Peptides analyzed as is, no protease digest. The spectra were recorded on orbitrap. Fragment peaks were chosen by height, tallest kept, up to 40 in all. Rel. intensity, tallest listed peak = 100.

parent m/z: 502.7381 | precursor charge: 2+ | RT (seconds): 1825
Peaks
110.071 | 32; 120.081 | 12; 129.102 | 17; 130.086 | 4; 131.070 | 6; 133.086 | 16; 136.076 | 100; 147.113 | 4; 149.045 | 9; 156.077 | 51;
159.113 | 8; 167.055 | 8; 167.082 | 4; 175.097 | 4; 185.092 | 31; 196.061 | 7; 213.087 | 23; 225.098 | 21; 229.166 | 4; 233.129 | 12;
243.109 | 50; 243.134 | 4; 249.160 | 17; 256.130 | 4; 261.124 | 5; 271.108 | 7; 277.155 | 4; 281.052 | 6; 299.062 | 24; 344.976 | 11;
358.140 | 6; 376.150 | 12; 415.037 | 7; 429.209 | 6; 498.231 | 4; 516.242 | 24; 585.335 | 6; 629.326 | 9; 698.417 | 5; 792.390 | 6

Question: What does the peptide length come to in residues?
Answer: Number of residues: 9.

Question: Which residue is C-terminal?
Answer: The residue is histidine (H).

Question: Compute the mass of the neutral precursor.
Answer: A neutral mass of 1003.462 Da follows from (m/z − 1.00728) × 2.

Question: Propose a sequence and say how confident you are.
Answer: DPYLSSVSH (0.99)

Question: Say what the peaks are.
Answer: imm(H) = 110.071, imm(Y) = 136.076, y1+ = 156.077, a2+ = 185.092, b2+ = 213.087, y2-H2O+ = 225.098, internal PY-CO = 233.129, y2+ = 243.109, internal YL-CO = 249.160, internal PY = 261.124, internal YL = 277.155, b3-H2O+ = 358.140, b3+ = 376.150, y4+ = 429.209, y5-H2O+ = 498.231, y5+ = 516.242, y6+ = 629.326, y7+ = 792.390

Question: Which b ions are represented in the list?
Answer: b2 and b3.

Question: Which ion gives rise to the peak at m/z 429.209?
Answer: Assignment for m/z 429.209: y4+, i.e. the last 4 residues (SVSH), charge 1+.

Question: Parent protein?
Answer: ATP-dependent DNA/RNA helicase DHX36 (DHX36, Q9H2U1), residues 322 to 330.